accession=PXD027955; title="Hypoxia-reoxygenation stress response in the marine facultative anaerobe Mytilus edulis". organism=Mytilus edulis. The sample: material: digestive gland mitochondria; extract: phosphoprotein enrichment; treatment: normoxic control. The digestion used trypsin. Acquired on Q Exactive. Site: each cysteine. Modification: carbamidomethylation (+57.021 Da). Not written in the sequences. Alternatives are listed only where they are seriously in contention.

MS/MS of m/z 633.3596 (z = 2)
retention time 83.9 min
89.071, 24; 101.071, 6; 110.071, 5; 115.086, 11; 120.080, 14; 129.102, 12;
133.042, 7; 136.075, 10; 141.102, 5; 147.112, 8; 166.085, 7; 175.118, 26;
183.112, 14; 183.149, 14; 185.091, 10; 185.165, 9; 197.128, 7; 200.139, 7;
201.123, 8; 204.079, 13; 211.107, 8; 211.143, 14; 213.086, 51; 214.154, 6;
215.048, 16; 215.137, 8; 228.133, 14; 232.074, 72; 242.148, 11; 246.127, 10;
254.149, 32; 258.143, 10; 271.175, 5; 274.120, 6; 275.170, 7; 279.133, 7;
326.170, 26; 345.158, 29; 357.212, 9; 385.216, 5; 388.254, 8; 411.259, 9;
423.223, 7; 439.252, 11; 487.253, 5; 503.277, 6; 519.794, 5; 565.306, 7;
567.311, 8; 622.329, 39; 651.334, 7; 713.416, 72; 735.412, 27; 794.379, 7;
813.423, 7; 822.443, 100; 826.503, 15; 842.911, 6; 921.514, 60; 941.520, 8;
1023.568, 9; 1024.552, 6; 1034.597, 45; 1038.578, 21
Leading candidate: INPDIPLDIQK, 99%
Modified residues: none; Mass error: +1.5 ppm; Explained intensity: 20%; Bonds covered: 8 of 10; Species: Mytilus edulis; Observed mass: 1264.705 Da
Fragment assignments: 147.11 -> y1, 275.17 -> y2, 388.25 -> y3, 503.28 -> y4, 713.42 -> y6, 357.21 -> y6^2, 826.50 -> y7, 941.52 -> y8, 1038.58 -> y9, 519.79 -> y9^2, 228.13 -> b2, 129.10 -> y1-H2O, 258.14 -> y2-NH3, 211.11 -> b2-NH3, 200.14 -> a2, 101.07 -> Q immonium